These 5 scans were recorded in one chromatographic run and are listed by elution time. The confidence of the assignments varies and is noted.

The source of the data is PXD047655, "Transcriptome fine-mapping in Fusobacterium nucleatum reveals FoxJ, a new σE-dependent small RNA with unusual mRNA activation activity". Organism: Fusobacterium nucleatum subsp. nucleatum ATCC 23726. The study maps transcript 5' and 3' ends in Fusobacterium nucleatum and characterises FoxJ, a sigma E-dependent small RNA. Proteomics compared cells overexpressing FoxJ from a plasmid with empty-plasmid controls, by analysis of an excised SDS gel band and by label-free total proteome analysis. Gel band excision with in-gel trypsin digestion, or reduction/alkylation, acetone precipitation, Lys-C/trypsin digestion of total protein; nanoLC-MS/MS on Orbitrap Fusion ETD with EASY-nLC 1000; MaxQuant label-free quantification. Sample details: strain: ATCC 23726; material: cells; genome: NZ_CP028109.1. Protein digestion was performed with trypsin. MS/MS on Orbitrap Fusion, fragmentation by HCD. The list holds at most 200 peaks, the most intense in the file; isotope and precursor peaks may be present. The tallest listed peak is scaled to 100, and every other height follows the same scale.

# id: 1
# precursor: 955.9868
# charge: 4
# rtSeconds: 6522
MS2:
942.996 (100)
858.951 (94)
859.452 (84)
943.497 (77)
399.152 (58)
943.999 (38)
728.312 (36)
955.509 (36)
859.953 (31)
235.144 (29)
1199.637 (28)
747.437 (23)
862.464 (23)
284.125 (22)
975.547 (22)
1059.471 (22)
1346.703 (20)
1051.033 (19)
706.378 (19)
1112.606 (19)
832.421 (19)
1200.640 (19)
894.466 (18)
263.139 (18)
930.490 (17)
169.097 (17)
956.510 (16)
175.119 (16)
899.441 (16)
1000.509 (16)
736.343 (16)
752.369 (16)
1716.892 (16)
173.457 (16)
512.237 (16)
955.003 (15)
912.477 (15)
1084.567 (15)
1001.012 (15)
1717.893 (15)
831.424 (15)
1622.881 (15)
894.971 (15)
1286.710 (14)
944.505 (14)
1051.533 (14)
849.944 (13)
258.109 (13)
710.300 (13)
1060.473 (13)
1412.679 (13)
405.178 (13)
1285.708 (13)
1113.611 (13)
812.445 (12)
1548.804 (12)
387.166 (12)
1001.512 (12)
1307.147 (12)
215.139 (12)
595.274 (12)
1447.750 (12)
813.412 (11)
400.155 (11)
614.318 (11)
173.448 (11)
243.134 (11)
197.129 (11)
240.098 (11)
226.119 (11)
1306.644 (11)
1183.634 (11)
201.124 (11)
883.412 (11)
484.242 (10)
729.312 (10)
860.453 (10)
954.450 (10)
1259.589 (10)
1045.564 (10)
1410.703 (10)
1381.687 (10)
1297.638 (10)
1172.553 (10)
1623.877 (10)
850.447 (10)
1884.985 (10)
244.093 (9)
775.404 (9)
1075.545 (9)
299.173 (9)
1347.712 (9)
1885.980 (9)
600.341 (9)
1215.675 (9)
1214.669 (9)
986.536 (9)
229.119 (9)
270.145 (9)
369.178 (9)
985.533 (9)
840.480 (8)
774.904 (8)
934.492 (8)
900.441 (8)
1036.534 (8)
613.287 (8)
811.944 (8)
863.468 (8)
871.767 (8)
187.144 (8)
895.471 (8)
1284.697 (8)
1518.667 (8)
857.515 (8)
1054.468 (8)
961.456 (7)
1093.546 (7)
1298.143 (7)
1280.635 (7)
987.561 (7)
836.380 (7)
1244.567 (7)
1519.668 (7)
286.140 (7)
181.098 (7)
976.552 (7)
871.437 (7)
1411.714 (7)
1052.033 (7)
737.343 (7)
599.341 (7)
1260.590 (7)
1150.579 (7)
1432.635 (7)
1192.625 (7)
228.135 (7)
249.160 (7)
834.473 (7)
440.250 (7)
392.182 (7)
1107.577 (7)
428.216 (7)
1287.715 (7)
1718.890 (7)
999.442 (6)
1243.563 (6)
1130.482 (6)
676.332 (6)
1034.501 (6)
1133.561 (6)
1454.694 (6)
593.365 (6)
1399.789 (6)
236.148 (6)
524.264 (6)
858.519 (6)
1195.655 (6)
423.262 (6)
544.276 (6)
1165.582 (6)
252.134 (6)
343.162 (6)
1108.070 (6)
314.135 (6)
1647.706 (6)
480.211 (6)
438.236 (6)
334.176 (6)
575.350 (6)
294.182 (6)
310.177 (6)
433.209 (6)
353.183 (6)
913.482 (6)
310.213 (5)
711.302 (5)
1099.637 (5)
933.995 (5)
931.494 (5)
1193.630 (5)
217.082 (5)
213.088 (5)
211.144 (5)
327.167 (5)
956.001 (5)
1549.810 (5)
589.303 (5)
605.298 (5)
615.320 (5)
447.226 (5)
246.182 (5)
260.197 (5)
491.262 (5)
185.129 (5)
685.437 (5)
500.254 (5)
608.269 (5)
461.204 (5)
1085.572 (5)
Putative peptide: no confident match

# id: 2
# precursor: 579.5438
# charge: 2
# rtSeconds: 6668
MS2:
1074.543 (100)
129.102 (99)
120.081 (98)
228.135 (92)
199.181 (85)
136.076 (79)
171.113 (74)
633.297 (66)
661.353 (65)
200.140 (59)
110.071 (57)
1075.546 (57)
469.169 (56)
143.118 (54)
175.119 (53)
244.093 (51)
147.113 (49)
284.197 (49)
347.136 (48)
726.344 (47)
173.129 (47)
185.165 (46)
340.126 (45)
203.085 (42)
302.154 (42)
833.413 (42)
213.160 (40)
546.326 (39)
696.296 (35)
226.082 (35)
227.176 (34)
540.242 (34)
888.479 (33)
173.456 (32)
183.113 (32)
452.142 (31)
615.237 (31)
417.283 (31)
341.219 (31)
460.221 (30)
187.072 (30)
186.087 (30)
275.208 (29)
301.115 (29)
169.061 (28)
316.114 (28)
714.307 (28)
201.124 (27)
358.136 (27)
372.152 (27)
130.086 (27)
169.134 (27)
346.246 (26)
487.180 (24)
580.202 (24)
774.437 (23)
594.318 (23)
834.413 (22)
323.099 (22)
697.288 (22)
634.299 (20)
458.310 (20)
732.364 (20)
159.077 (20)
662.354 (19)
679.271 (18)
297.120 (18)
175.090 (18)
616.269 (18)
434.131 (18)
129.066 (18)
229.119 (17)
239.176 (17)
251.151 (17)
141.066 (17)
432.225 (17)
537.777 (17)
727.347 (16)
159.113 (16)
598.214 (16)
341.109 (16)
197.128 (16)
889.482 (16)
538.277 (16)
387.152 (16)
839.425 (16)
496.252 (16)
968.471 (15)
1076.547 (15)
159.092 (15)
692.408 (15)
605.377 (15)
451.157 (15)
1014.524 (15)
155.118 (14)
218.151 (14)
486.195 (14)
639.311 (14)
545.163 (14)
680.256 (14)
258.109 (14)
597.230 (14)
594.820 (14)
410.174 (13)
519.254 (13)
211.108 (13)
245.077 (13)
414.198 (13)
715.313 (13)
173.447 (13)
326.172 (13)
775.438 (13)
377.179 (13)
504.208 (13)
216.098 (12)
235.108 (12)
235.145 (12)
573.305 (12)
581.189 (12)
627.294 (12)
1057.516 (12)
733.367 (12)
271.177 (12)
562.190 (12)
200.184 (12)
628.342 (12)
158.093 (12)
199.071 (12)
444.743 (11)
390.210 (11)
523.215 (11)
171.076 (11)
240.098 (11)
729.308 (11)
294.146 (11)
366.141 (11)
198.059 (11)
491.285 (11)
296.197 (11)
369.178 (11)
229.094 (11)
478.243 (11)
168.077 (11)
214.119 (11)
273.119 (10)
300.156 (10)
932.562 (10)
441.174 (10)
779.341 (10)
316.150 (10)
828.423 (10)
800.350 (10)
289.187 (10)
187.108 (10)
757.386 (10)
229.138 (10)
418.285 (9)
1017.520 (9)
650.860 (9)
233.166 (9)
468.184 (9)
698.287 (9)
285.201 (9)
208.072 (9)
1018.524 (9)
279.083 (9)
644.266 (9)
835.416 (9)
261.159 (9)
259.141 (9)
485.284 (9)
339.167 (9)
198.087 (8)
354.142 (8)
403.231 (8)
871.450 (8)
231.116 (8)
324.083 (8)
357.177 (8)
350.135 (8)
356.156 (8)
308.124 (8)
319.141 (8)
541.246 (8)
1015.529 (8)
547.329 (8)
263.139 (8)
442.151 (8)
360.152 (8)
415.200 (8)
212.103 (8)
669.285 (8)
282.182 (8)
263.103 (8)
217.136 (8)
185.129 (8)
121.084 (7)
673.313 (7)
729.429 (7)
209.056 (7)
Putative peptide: no peptide assigned
A peptide near this m/z would explain some peaks: LNILSDFVTVNENTR (3+), giving 175.12 [y1], 228.14 [b2], 341.22 [b3], 390.21 [y3], 519.25 [y4], 633.30 [y5], 732.36 [y6], 833.41 [y7]

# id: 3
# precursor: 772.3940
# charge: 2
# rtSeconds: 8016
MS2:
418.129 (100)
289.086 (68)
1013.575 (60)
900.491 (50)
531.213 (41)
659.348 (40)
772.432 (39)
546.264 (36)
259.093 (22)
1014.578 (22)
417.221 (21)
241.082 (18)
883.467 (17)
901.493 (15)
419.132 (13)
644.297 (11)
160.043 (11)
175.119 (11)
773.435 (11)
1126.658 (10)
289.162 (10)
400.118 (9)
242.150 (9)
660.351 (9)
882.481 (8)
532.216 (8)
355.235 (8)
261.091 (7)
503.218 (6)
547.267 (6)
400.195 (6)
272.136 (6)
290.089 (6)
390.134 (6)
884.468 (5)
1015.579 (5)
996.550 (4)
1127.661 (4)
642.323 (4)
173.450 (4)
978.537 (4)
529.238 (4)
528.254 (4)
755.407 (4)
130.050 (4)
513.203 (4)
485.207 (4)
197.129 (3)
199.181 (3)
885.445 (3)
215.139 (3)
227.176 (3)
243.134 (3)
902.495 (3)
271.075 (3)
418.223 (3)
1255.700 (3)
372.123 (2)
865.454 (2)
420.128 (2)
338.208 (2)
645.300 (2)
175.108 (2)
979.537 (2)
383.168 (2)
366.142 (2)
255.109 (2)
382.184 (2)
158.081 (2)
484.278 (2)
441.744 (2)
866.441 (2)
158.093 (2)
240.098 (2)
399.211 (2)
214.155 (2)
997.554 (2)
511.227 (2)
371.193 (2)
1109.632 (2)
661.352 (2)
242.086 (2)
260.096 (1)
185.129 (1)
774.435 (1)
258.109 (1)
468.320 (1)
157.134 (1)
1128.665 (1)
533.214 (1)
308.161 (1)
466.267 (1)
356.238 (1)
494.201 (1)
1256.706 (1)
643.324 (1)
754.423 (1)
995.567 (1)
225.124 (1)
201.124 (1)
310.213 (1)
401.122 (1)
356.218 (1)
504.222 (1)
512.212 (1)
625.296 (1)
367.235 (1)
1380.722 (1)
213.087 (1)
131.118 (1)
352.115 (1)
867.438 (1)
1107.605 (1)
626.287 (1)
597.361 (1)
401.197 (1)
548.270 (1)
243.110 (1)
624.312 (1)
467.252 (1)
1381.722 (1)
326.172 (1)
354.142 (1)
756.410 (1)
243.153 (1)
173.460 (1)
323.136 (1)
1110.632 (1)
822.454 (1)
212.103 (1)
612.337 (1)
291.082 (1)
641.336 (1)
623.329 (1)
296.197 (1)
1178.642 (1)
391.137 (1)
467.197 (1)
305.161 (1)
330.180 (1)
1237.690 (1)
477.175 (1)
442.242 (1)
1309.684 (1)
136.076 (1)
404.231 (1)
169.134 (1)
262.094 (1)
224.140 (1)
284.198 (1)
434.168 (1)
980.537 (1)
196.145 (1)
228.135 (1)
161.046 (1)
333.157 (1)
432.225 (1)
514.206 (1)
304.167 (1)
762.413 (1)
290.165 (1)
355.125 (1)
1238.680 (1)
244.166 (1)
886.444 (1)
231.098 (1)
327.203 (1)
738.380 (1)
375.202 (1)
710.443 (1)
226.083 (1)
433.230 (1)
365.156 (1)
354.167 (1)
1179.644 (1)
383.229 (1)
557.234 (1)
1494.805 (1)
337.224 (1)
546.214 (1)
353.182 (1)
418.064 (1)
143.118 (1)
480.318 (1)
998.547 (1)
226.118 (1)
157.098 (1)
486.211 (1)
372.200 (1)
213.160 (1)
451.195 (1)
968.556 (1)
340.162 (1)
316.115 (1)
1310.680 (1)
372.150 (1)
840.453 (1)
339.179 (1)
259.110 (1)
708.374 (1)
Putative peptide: no confident match

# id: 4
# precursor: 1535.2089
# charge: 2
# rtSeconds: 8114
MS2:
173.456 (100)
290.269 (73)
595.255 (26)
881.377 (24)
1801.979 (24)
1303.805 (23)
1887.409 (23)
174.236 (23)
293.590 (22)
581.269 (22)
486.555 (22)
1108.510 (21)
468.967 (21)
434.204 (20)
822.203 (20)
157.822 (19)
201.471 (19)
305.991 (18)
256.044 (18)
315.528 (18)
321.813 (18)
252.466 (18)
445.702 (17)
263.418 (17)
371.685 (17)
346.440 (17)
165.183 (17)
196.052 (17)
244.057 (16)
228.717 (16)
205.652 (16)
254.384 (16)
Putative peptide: unidentified

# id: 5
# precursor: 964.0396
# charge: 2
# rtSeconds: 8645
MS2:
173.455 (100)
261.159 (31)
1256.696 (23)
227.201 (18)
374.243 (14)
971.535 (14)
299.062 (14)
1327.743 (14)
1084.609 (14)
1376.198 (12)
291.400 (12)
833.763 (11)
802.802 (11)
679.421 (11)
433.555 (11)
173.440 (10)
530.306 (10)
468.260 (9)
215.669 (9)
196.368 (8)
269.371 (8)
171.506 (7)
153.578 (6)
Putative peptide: unknown